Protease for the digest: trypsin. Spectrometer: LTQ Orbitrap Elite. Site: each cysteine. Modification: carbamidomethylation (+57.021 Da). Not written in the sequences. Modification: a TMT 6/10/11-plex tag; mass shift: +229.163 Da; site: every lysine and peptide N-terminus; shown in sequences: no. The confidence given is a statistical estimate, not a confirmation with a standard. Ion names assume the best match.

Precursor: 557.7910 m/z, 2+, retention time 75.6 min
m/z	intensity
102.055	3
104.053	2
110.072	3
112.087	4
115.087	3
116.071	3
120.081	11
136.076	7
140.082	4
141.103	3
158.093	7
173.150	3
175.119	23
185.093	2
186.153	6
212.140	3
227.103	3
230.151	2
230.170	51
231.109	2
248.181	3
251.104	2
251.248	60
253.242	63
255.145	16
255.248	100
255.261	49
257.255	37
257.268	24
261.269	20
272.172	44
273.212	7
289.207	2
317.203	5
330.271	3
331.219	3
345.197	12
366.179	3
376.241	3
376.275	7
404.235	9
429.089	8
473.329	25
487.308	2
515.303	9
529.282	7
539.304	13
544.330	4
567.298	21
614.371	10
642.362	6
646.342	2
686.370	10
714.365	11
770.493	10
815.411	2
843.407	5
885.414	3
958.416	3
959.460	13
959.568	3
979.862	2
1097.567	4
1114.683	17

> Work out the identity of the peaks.
175.119: y1 +R, 272.172: y2 +P, 317.203: b1 +S, 404.235: b2 +S, 567.298: b3 +Y, 714.365: b4 +F, 843.407: b5 +E, 158.093: y1-NH3, 255.145: y2-NH3, 289.207: a1, 376.241: a2, 539.304: a3, 686.370: a4, 815.411: a5, 102.055: immonium E, 112.087: immonium R-NH3, 120.081: immonium F, 136.076: immonium Y, 230.170: intact tag

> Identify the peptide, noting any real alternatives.
SSYFEPR [good]

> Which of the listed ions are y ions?
y1 and y2.

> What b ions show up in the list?
b1, b2, b3, b4 and b5.